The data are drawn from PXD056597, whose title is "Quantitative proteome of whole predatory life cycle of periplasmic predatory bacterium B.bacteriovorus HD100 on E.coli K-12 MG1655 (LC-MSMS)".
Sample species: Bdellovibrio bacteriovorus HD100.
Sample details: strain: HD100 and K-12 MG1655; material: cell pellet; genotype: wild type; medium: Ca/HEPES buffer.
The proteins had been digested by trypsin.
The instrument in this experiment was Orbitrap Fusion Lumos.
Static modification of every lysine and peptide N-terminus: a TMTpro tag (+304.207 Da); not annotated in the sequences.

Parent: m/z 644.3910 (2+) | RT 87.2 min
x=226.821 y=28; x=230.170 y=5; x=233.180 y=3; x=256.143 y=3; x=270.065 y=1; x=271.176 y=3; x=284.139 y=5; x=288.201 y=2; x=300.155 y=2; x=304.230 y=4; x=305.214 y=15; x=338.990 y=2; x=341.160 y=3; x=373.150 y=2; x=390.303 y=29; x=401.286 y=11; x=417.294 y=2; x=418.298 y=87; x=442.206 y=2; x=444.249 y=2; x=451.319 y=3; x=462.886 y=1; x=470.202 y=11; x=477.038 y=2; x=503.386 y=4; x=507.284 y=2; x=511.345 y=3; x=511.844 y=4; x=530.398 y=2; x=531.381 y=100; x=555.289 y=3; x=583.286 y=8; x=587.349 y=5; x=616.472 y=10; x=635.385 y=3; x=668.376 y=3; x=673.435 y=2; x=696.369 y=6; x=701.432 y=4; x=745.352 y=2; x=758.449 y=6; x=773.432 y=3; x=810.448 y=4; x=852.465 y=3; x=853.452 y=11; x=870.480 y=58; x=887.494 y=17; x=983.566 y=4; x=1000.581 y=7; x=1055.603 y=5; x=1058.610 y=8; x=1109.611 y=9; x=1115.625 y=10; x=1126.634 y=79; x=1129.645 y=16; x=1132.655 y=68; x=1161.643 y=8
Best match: LPWGELLR, very high
PTMs: only the fixed ones; Precursor error: +0.2 ppm; Bond coverage: 6 of 7; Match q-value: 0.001; Protein match: Putative DNA alkylation repair enzyme (Bd1342, Q6MNB7); Stretches of unproven order: L7-R8
What each peak is:
y2-NH3: 271.176
y2: 288.201
int GEL: 300.155
cleaved tag: 305.214
int PWG: 341.160
int WGE: 373.150
a1: 390.303
y3: 401.286
b1: 418.298
int PWGE: 470.202
int PWGEL: 583.286
y5: 587.349
prec-H2O(2+): 635.385
a3: 673.435
int PWGELL: 696.369
b3: 701.432
b4: 758.449
y6: 773.432
y7-H2O: 852.465
y7-NH3: 853.452
y7: 870.480
b5: 887.494
b6: 1000.581